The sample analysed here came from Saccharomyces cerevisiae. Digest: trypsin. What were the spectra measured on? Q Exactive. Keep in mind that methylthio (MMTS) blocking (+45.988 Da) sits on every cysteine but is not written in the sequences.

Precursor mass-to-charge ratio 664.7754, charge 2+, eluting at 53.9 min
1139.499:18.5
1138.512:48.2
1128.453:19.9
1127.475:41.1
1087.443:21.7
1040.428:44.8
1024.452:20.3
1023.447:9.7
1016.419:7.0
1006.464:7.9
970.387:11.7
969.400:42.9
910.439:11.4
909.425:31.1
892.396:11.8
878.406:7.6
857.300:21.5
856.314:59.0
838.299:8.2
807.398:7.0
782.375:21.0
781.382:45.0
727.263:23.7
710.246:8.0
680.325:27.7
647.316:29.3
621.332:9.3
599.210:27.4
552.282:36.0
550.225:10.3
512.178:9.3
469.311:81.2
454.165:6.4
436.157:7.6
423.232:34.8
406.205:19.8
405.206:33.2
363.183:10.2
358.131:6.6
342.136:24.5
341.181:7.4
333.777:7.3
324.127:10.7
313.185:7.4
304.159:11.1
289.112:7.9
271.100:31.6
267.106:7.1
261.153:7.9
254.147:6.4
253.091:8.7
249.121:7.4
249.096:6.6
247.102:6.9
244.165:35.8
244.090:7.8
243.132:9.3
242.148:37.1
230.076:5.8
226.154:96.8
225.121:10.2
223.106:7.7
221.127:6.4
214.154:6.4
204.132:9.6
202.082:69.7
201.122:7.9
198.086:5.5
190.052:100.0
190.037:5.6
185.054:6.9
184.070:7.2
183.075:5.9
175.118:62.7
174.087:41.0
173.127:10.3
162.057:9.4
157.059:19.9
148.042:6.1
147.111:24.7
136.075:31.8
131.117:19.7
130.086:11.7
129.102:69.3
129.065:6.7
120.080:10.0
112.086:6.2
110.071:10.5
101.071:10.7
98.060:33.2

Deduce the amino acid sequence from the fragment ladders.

Precursor record: m/z 664.7754 | charge 2+ | neutral mass 1327.536 Da.

y series from the C-terminal end, starting value H2O + H+ (19.018):
y1 147.111: +128.093 = K
y3 363.183: +216.072 = possibly D + T, or E + S (order not shown)
y4 512.178: +148.995 = C(+45.99)
y5 599.210: +87.032 = S
y6 727.263: +128.053 = Q
y7 856.314: +129.051 = E
y8 969.400: +113.086 = L/I
y9 1040.428: +71.028 = A
y10 1127.475: +87.047 = S
Taking the last y ion from MH+ leaves 201.07 = possibly N + S (order not shown)

The b ions, taken from the N-terminus, build up from a proton (1.007):
b2 202.082: +201.075 = possibly N + S (order not shown)
b3 289.112: +87.030 = S

Sequence with mass gaps: [201.075]SALEQSC[216.072]K. L = Leu or Ile.

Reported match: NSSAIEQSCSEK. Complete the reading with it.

201.075 = NS (calculated 201.075)
216.072 = SE (calculated 216.075)
Total: 1327.538 Da calculated, 1327.536 Da from the precursor.

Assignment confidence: very strong
Ion assignments:
147.111 y1
363.183 y3
512.178 y4
599.210 y5
727.263 y6
856.314 y7
969.400 y8
1040.428 y9
1127.475 y10
202.082 b2
289.112 b3
129.102 y1-H2O
130.086 y1-NH3
710.246 y6-NH3
838.299 y7-H2O
184.070 b2-H2O
185.054 b2-NH3
271.100 b3-H2O
342.136 b4-H2O
174.087 a2
101.071 Q immonium